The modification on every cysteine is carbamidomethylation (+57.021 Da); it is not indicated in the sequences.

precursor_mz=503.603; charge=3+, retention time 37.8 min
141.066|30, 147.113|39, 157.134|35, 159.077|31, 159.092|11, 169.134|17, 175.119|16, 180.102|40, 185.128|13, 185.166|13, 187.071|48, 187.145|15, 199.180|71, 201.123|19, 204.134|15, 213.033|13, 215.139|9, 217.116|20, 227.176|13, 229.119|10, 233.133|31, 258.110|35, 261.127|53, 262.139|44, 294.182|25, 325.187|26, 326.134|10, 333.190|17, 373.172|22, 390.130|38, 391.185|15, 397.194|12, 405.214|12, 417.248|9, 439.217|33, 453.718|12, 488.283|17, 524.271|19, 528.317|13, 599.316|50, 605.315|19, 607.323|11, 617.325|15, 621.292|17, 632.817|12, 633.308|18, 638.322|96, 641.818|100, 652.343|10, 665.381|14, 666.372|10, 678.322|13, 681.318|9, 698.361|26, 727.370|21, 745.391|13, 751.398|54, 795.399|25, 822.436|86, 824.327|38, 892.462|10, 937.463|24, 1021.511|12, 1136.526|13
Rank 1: LITREYQTIEDK
Posterior probability: 0.98
Modifications: none | Calculated monoisotopic mass: 1507.7882 Da | Cleavages seen: 6 of 11 | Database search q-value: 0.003 | Measured neutral mass: 1507.787 Da
Fragment annotation: 147.113 = y(1); 262.139 = y(2); 391.185 = y(3); 605.315 = y(5); 641.818 = y(10)(2+); 698.361 = y(11)(2+); 227.176 = b(2); 373.172 = y(3)-H2O; 632.817 = y(10)-H2O(2+); 633.308 = y(10)-NH3(2+); 199.180 = a(2)

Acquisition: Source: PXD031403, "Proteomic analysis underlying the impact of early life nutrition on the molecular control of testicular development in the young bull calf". The sample was taken from Bos taurus. Sample details: material: testes parenchyma. Proteins were subjected to digestion with trypsin. Peptides were fragmented with HCD and the spectra were recorded on Q Exactive.